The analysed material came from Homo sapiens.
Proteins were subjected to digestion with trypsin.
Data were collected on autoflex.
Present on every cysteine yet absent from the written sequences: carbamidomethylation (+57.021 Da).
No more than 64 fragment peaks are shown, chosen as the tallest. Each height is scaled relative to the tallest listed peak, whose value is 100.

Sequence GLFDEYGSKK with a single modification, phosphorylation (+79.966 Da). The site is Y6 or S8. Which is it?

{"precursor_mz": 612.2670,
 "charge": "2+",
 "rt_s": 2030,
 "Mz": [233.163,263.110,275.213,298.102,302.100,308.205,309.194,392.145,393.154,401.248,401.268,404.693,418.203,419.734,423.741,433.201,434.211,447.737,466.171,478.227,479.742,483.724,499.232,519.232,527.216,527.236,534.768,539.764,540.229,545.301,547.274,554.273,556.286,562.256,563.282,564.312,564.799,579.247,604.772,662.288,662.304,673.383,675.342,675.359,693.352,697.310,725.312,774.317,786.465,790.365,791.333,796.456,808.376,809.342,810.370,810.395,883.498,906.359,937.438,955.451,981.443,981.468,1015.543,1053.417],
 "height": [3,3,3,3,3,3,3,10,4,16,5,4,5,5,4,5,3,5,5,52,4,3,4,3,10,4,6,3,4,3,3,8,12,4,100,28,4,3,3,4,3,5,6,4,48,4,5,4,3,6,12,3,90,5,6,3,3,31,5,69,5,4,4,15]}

Localized to S8: GLFDEYGS(ph)KK. Evidence: y(4) at 499.232 and b(6) at 725.312. Fits S8. Does not fit Y6.

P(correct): 99%
Interpreted peaks:
275.213	y(2)
392.145	internal FDE
401.248	y(4)-98
404.693	y(7)-98^2
433.201	b(4)
478.227	y(8)-98^2
499.232	y(4)
527.216	y(8)^2
534.768	y(9)-98^2
562.256	b(5)
563.282	parent-98^2
564.312	y(5)-98
662.288	y(5)
693.352	y(6)-98
725.312	b(6)
774.317	y(6)-17
791.333	y(6)
808.376	y(7)-98
906.359	y(7)
955.451	y(8)-98
1053.417	y(8)